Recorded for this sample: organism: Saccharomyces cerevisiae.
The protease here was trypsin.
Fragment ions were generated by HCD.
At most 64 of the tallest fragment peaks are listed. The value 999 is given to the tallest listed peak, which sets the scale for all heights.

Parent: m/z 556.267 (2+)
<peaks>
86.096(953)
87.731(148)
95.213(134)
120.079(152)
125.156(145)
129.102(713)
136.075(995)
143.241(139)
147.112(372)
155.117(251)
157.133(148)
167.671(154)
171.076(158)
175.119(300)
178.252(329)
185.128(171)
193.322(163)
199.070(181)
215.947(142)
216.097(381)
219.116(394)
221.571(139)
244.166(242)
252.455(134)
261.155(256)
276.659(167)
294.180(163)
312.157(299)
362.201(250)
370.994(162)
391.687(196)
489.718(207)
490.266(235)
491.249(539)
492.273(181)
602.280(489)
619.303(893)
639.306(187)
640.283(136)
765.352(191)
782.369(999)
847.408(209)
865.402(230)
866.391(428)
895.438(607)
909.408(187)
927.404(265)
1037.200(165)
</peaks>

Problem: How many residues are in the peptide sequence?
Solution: A total of 9 residues.

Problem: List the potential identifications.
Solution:
  ESLYQETNK - 0.99

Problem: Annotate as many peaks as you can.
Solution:
y6: 782.369
Imm-Y: 136.075
Imm-L/I: 86.096
y5: 619.303
y1-18: 129.102
y4: 491.249
y5-17: 602.280
int TN: 216.097
y1: 147.112
b3-18: 312.157
y2: 261.155
y3: 362.201
y6^2: 391.687
b2-18: 199.070

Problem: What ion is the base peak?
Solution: Peak at m/z 782.369, assigned y6: the last 6 residues (YQETNK), charge 1+.

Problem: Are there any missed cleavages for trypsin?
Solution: There are none.

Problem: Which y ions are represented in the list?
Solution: y1, y2, y3, y4, y5 and y6.

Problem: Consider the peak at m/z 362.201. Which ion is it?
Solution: At m/z 362.201 the ion is y3, which denotes the last 3 residues (TNK), charge 1+.